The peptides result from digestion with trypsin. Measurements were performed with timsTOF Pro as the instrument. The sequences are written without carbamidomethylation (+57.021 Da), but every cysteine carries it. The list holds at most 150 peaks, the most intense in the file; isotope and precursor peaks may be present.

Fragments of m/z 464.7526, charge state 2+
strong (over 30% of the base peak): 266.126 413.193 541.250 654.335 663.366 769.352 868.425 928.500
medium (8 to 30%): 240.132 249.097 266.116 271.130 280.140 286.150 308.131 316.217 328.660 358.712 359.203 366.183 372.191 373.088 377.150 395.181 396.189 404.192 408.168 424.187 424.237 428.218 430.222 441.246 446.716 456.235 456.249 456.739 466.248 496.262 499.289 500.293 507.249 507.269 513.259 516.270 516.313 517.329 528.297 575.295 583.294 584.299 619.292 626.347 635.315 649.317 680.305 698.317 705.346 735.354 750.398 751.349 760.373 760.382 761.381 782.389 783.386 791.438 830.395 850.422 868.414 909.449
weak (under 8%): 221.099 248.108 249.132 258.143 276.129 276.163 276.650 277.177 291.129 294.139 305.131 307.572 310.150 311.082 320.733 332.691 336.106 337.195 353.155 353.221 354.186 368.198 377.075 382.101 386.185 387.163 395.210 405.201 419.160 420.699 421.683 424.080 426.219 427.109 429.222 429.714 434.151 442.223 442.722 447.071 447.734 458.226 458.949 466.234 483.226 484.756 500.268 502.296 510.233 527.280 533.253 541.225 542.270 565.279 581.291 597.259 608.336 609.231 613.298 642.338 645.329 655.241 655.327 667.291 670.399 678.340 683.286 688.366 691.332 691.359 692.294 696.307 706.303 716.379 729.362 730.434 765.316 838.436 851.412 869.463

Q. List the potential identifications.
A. HQFQIQK (prob. 0.95)

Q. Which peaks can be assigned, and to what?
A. y4 516.313, y6 791.438, b2 266.126, b3 413.193, b4 541.250, b4^2+ 271.130, b5 654.335, b6 782.389, y2-NH3 258.143, y4-NH3 499.289, b2-NH3 249.097, b3-H2O 395.181, a4 513.259, parent-NH3^2+ 456.235, parent 928.500, internal QFQ 404.192, b6 M+1 783.386

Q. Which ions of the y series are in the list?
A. y4 and y6.

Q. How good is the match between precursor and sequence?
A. The theoretical value, m/z 464.7536, yields a relative error of -2.2 ppm.